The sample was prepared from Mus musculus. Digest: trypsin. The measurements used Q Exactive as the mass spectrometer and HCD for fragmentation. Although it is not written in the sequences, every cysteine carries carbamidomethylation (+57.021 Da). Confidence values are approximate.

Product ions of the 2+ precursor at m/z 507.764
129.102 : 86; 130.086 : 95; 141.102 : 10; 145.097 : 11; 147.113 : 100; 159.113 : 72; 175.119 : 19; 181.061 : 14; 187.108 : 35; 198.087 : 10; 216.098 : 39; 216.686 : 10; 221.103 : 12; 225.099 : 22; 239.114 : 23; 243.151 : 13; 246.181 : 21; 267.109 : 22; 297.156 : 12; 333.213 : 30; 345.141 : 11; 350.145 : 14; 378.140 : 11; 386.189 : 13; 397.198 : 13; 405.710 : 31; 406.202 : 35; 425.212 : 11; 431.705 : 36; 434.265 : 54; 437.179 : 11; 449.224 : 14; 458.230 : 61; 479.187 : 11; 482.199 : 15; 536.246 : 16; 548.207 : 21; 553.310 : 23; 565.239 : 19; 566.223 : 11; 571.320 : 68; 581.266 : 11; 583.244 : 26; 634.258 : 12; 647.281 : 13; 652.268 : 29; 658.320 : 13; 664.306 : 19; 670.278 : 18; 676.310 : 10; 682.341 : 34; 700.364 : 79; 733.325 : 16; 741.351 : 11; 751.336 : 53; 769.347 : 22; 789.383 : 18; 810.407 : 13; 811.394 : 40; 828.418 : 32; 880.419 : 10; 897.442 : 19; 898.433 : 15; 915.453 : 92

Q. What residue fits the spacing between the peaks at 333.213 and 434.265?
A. The observed gap, 101.052, agrees with the residue mass of threonine (T), 101.048.

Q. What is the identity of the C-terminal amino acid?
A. Lysine (K)

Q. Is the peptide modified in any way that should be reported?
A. Negative.

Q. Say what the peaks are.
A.
y1-H2O 129.102
y1-NH3 130.086
y1 147.113
a2 159.113
b2 187.108
internal SQ-H2O 198.087
internal SQ 216.098
internal HT-H2O 221.103
internal HT 239.114
y2 246.181
internal EH 267.109
b3-H2O 297.156
y3 333.213
internal SQE 345.141
y7-H2O 2+ 405.710
y7-NH3 2+ 406.202
internal HTSV 425.212
y4 434.265
y8-H2O 2+ 449.224
y8 2+ 458.230
internal SQEH 482.199
y5-H2O 553.310
y5 571.320
b5 581.266
b6-H2O 664.306
y6 700.364
a7 741.351
b7-H2O 751.336
b7 769.347
y7-H2O 810.407
y7-NH3 811.394
y7 828.418
y8-H2O 897.442
y8-NH3 898.433
y8 915.453

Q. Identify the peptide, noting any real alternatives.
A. VSQEHTSVK - very strong, 99%

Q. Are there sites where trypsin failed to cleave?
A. Count: 0.

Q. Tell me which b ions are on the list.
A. b2, b5 and b7.

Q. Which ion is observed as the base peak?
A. It is y1 at m/z 147.113: the last residue (K), charge 1+.